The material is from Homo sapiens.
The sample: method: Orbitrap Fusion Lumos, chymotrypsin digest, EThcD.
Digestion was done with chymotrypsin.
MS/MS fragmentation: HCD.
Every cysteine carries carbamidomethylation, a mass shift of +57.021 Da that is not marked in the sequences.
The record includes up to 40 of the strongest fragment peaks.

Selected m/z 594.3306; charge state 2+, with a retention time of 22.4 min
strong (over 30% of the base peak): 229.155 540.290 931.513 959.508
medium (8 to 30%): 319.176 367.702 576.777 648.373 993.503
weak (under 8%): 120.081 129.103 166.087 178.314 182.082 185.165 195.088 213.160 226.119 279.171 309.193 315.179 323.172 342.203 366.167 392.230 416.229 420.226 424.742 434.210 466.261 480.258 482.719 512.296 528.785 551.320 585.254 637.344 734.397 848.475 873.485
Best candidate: SARPGAPPPQPL (prob. 99%)
Modifications: none | Theoretical neutral mass: 1186.6459 Da | Share of listed intensity explained: 86% | Bonds covered: 7 of 11 | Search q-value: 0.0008 | Source protein: Basement membrane-specific heparan sulfate proteoglycan core protein (HSPG2, P98160) | Residues: 4363-4374 | Measured neutral mass: 1186.647 Da | Termini: one end was not made by the enzyme
Peak labels: 229.155: y2 | 551.320: y5 | 648.373: y6 | 873.485: y9 | 315.179: b3 | 540.290: b6 | 637.344: b7 | 319.176: b7^2+ | 734.397: b8 | 367.702: b8^2+ | 416.229: b9^2+ | 959.508: b10 | 480.258: b10^2+ | 528.785: b11^2+ | 512.296: a6 | 931.513: a10 | 226.119: internal-PQ | 323.172: internal-PPQ | 420.226: internal-PPPQ